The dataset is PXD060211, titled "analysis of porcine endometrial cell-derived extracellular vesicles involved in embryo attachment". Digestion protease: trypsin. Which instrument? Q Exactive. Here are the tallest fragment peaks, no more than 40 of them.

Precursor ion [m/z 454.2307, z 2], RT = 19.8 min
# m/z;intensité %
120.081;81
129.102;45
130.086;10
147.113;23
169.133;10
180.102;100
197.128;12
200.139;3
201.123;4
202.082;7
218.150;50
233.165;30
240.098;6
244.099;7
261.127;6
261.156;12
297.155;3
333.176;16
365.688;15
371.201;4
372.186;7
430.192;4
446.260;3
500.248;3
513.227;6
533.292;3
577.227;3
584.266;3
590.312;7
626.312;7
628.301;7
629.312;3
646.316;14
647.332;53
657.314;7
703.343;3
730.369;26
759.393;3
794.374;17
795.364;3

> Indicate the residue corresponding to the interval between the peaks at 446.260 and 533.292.
The interval measures 87.032 and matches serine (S), residue mass 87.032.

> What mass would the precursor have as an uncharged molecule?
M = (m/z − 1.00728) × 2 = 906.447 Da.

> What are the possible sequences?
IM[Oxidation]GGSLDAK (high)

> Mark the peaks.
129.102 → y(1)-H2O
130.086 → y(1)-NH3
147.113 → y(1)
197.128 → b(2)-CH4SO
200.139 → y(2)-H2O
201.123 → y(2)-NH3
202.082 → internal GGS
218.150 → y(2)
261.127 → b(2)
333.176 → y(3)
446.260 → y(4)
533.292 → y(5)
590.312 → y(6)
626.312 → b(7)-CH4SO
647.332 → y(7)
730.369 → y(8)-CH4SO
794.374 → y(8)

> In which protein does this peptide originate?
Haptoglobin (HP, Q8SPS7), residues 103 to 111 (shared; other genes: 4).

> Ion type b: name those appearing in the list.
b2.